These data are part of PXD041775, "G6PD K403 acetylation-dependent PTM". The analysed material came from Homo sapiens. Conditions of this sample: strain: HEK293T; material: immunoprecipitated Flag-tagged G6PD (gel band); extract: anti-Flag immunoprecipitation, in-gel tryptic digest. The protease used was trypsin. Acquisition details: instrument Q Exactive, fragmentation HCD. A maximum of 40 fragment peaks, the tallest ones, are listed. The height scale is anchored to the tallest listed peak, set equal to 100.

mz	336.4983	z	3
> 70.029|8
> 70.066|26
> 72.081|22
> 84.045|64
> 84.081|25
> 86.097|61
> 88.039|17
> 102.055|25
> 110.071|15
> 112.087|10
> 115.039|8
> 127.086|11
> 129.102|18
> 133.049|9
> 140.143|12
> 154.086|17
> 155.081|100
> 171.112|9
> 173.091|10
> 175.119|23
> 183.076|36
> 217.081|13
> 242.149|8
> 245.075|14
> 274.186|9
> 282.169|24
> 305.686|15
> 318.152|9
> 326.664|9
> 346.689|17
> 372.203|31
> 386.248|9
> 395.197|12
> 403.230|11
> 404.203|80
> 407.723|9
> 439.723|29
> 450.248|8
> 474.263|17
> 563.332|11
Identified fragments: 84.045 E-H2O immonium; 84.081 K-NH3 immonium; 86.097 L/I immonium; 88.039 D immonium; 102.055 a1; 112.087 R-NH3 immonium; 173.091 a2; 175.119 y1; 183.076 b2-H2O; 282.169 y4 2+; 346.689 y5 2+; 372.203 y6-CH4SO 2+; 386.248 y3-CH4SO; 395.197 y6-H2O 2+; 404.203 y6 2+; 407.723 y7-CH4SO 2+; 439.723 y7 2+; 450.248 y3; 563.332 y4
ID: EADELM(+15.99)KR
Confidence: confident
Modified residues: oxidation on M6
Elemental formula: C40H70N12O16S
Theoretical neutral mass: 1006.4753 Da
Share of listed intensity explained: 58%
Bonds covered: 6 of 7
Protein: Glucose-6-phosphate 1-dehydrogenase (G6PD, P11413)
Observed mass: 1006.473 Da